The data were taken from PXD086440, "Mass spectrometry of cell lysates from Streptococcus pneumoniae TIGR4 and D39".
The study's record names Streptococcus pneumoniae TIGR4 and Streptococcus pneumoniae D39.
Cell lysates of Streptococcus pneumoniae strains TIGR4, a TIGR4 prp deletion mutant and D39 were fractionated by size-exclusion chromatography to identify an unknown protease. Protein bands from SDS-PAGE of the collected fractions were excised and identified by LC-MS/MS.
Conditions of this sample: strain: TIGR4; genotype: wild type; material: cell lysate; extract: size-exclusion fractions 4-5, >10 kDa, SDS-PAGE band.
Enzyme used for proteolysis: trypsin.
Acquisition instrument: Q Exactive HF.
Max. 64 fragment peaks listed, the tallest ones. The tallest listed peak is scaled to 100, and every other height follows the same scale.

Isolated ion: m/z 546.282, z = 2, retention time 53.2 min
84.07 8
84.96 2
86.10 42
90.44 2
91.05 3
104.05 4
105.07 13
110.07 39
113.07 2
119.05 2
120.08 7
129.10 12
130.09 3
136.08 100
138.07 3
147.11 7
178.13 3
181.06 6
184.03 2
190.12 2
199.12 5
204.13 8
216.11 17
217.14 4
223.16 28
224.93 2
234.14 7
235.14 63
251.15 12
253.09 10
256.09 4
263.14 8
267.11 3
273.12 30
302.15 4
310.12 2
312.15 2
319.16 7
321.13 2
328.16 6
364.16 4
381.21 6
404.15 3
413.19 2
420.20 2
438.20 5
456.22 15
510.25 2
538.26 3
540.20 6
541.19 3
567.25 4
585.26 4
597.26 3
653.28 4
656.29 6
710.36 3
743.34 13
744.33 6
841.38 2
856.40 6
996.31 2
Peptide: HIMLSEFSK (prob. 0.99)
Elemental formula: C49H78N12O14S
Calculated monoisotopic mass: 1090.5481 Da
Intensity explained: 29%
Bonds covered: 6 of 8
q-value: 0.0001
Protein: Alpha-galactosidase (aga, A0A0H2URQ6)
Position in protein: 312-320
Precursor neutral mass: 1090.549 Da
Stretches of unproven order: H1-I2, L4-S5
Peak identities:
* 86.10 = imm(L/I)
* 110.07 = imm(H)
* 223.16 = a2
* 251.15 = b2
* 129.10 = y1-H2O
* 234.14 = y2
* 120.08 = imm(F)
* 147.11 = y1
* 381.21 = y3
* 104.05 = imm(M)
* 710.36 = y6
* 130.09 = y1-NH3
* 510.25 = y4